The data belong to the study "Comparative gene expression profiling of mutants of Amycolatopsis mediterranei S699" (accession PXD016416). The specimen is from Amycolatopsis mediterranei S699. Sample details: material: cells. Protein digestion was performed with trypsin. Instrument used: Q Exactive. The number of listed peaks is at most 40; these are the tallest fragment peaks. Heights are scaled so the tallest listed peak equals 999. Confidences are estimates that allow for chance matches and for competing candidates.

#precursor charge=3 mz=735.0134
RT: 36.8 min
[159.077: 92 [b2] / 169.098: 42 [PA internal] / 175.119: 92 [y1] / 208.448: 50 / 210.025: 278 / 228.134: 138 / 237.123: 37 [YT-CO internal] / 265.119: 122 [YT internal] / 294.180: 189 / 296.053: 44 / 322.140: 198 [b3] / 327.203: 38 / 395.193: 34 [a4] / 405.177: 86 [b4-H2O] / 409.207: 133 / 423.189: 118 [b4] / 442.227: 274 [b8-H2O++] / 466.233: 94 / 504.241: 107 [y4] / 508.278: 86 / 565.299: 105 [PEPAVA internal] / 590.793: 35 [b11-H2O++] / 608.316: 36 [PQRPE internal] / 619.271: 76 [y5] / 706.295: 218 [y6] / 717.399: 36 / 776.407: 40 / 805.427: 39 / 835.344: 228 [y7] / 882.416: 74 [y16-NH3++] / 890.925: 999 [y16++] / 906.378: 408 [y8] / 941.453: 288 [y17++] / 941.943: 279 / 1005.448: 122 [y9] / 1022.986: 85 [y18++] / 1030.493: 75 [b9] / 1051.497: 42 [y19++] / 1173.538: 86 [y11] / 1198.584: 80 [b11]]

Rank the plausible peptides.
TGYTPQRPEPAVAESDEAER [firm]

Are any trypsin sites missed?
None were missed.